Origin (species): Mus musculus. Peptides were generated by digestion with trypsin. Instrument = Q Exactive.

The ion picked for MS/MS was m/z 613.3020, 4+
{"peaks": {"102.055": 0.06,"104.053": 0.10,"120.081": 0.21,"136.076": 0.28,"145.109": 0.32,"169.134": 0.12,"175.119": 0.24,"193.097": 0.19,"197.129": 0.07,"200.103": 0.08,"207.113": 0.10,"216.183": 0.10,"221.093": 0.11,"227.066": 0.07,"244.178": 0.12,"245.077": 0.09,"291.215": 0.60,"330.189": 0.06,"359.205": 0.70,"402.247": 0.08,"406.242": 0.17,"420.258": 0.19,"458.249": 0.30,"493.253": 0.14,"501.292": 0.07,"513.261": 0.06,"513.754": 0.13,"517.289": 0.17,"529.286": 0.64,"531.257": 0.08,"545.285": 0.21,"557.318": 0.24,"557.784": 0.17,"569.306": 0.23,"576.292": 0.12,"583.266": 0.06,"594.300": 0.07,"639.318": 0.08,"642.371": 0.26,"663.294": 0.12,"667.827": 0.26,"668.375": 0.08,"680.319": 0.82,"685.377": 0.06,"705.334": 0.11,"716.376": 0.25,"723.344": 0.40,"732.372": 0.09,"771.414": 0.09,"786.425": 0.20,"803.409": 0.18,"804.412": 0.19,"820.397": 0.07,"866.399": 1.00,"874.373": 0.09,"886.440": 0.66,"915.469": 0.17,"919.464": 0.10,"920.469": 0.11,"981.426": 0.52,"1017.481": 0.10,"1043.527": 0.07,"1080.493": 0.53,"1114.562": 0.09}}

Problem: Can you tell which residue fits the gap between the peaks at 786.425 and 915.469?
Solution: The gap amounts to 129.044; the matching residue is glutamate (E) at residue mass 129.043.

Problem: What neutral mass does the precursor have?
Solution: 2449.179 Da. Working: subtract the proton mass 1.00728 from the m/z, then multiply by 4.

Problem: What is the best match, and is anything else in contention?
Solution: [iTRAQ4plex]-NAQAIEDMVGYAQETQHEK[iTRAQ4plex]
Assignment confidence: 0.99
Could also be: none close

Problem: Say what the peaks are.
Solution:
immonium E: 102.055
immonium M: 104.053
immonium Y: 136.076
tag ion: 145.109
int. GY-CO: 193.097
int. AQ: 200.103
int. GY: 221.093
int. ED-H2O: 227.066
int. ED: 245.077
y1: 291.215
b2: 330.189
y2-H2O: 402.247
y2: 420.258
b3: 458.249
a4: 501.292
y7-H2O++: 513.261
y7-NH3++: 513.754
b4: 529.286
y3: 557.318
y8++: 557.784
y9++: 639.318
b5: 642.371
y10++: 667.827
y4: 685.377
b6: 771.414
y5: 786.425
b7: 886.440
y6: 915.469
b8: 1017.481
y7: 1043.527
b18++: 1080.493
y8: 1114.562

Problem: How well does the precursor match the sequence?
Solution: +0.1 ppm, based on a calculated m/z of 613.3020.